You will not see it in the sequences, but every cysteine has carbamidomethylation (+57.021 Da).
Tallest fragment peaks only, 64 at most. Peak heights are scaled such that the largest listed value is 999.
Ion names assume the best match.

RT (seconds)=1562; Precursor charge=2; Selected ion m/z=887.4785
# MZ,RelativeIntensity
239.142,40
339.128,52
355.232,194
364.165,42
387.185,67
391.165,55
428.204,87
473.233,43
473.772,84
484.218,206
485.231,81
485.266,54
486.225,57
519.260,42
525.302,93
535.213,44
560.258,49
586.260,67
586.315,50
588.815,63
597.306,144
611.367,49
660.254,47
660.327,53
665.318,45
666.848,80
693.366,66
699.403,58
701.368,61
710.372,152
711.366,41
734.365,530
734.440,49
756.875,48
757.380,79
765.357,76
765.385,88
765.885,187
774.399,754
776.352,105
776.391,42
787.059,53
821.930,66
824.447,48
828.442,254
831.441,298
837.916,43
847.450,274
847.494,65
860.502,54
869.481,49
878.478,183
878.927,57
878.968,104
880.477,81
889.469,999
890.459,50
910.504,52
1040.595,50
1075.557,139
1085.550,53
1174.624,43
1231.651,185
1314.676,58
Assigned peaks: 484.218 (y4), 597.306 (y5 +L), 734.365 (y6 +H), 847.450 (y7 +I), 1075.557 (y9 +EV), 1174.624 (y10 +V), 1231.651 (y11 +G), 666.848 (y12^2 +T), 710.372 (y13^2 +S), 774.399 (y14^2 +Q), 355.232 (b3 +IIQ), 699.403 (b7), 828.442 (b8 +E), 1040.595 (b10 +VI), 1314.676 (y12-H2O), 701.368 (y13-H2O^2), 765.385 (y14-H2O^2), 765.885 (y14-NH3^2), 821.930 (y15-H2O^2), 525.302 (b5-H2O), 878.478 (prec-H2O^2), 878.968 (prec-NH3^2), 387.185 (TGVE internal)
Matches: {"IIQSTGVEVIHLGHDR": "secure"}
Modified residues: none; Mass error: -6.1 ppm; Bonds covered: 11 of 15; Neutral mass: 1772.942 Da; Order not shown by the fragments: G13-R16

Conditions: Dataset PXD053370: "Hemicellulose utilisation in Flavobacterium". The sample material stems from Flavobacterium sp. F52. Conditions of this sample: material: whole cells; medium: minimal A medium with glucose. Protease: trypsin. The instrument was Orbitrap Fusion.